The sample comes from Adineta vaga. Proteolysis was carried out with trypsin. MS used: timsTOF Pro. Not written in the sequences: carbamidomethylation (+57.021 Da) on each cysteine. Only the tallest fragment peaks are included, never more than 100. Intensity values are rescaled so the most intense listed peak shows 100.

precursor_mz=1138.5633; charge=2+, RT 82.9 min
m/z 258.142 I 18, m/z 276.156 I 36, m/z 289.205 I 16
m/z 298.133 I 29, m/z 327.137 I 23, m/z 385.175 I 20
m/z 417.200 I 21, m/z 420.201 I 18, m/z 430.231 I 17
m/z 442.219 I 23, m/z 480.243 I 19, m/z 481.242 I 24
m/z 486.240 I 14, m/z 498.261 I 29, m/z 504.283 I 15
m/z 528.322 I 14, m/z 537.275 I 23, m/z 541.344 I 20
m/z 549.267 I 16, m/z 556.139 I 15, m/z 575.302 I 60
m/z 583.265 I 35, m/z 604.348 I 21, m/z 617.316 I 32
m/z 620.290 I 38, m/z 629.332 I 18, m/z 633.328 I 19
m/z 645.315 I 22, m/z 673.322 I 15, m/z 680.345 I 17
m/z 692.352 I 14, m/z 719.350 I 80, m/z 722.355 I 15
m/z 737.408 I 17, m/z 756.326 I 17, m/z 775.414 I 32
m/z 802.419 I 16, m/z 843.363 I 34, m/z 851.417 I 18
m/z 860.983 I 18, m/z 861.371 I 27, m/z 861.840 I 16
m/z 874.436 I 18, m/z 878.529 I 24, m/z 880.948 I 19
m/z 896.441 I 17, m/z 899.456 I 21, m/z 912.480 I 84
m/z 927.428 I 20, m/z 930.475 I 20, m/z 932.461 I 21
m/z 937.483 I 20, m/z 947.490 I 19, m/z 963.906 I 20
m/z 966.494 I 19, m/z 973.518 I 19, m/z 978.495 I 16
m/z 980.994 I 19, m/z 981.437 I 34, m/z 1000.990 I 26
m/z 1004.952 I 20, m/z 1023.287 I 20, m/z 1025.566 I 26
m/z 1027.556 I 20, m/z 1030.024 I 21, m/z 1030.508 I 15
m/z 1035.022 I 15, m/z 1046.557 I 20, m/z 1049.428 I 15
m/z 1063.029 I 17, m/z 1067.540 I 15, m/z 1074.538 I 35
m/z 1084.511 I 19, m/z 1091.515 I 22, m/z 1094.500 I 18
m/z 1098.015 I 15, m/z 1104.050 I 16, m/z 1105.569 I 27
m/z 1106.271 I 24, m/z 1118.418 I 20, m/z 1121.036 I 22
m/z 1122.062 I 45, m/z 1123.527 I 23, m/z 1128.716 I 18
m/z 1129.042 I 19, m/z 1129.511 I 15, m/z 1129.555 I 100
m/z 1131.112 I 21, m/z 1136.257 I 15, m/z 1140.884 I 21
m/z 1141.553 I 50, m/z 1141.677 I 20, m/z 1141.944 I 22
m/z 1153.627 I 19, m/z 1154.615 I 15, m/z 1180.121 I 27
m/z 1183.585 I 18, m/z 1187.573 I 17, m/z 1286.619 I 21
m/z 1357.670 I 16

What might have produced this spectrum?
EVSSLESEVYQLHSLLADEK
How sure: 99%
Alternatives: none found

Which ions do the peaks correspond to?
258.142 = y2-H2O; 276.156 = y2; 385.175 = b4-H2O; 417.200 = int. SSLE; 498.261 = b5-H2O; 504.283 = int. VYQL; 575.302 = y5; 617.316 = a6; 645.315 = b6; 775.414 = y7; 843.363 = b8-H2O; 851.417 = b15++; 861.371 = b8; 880.948 = y15++; 899.456 = b16-NH3++; 912.480 = y8; 937.483 = y16++; 980.994 = y17++; 1000.990 = b18++; 1025.566 = y9; 1123.527 = b10; 1129.555 = p-H2O++; 1153.627 = y10
Further peaks fit a co-eluting peptide: YGYVHVFDIESGTLIYMNR, 2+, precursor 1139.06. Ions: 420.201 = y3; 583.265 = y4; 719.350 = b6; 1183.585 = y10